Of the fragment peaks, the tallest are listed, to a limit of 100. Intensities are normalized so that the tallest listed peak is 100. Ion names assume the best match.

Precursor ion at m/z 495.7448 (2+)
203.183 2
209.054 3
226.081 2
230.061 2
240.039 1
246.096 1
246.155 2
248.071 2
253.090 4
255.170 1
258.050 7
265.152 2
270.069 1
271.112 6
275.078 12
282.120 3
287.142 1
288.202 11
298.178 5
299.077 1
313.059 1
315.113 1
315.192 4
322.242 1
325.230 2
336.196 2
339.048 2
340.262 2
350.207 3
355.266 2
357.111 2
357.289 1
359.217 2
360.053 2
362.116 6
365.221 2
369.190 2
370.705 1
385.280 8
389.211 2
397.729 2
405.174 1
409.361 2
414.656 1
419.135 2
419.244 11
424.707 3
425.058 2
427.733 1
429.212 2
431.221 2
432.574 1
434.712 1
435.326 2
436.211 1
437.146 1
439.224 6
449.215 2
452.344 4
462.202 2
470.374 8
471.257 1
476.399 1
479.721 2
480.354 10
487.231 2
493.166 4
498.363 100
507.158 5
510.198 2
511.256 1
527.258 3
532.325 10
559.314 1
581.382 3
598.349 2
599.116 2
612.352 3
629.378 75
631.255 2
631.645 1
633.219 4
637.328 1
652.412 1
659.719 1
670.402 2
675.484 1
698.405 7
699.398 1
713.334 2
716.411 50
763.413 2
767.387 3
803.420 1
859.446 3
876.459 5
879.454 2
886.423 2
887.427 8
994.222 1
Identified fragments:
y2: 288.202
y3: 419.244
y4: 532.325
y5: 629.378
y5^2: 315.192
y6: 716.411
b2: 275.078
b3: 362.116
y5-NH3: 612.352
y6-H2O: 698.405
b2-NH3: 258.050
p-NH3^2: 487.231
internal C[+57.0215]S: 248.071
internal SPLM: 429.212
Potential peptides: {"NC[+57.0215]SPLMLR": "confident, 99%"}
PTMs: carbamidomethylation on C2 | Chemical formula: C40H71N13O12S2 | Monoisotopic mass: 989.4787 Da | Error: -3.6 ppm | Cleavages seen: 5 of 7 | Residues the ladder does not order: N1-C2, L7-R8

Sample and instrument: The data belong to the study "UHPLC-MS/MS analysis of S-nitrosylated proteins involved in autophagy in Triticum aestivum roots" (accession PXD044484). The sample was sourced from Triticum aestivum. The sample: strain: Kazanskaya Yubileinaya; material: root tips; extract: water-soluble proteins, in-gel trypsin digest of excised gel band. The proteins had been digested by trypsin. Mass spectrometer used: timsTOF Pro 2.